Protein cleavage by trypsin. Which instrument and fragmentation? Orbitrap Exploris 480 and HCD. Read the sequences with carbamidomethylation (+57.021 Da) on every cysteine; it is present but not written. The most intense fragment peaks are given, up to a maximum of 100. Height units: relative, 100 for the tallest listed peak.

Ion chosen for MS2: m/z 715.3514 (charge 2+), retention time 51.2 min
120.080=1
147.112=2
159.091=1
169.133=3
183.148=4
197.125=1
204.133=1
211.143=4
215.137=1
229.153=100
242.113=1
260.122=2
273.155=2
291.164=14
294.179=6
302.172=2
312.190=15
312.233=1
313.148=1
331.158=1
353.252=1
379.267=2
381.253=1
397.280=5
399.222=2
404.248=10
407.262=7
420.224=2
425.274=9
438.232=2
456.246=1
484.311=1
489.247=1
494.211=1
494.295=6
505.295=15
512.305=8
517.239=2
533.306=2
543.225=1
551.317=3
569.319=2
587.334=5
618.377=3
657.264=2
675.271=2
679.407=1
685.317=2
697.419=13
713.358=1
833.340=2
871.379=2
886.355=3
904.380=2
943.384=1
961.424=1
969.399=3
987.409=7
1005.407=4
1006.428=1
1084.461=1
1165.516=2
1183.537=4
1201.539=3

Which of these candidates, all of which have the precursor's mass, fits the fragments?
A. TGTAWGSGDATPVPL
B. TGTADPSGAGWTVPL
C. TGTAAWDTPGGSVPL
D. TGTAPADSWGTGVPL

The answer is A. Matched ions (b and y): 8 for A, 4 for B, 4 for C and 4 for D.

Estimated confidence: high
Assignments: 229.153 [y2+], 425.274 [y4+], 260.122 [b3+], 331.158 [b4+], 517.239 [b5+], 833.340 [b9+], 904.380 [b10+], 1005.407 [b11+], 1201.539 [b13+], 211.143 [y2-H2O+], 407.262 [y4-H2O+], 242.113 [b3-H2O+], 313.148 [b4-H2O+], 886.355 [b10-H2O+], 987.409 [b11-H2O+], 1084.461 [b12-H2O+], 1183.537 [b13-H2O+], 294.179 [int PVP], 159.091 [imm W]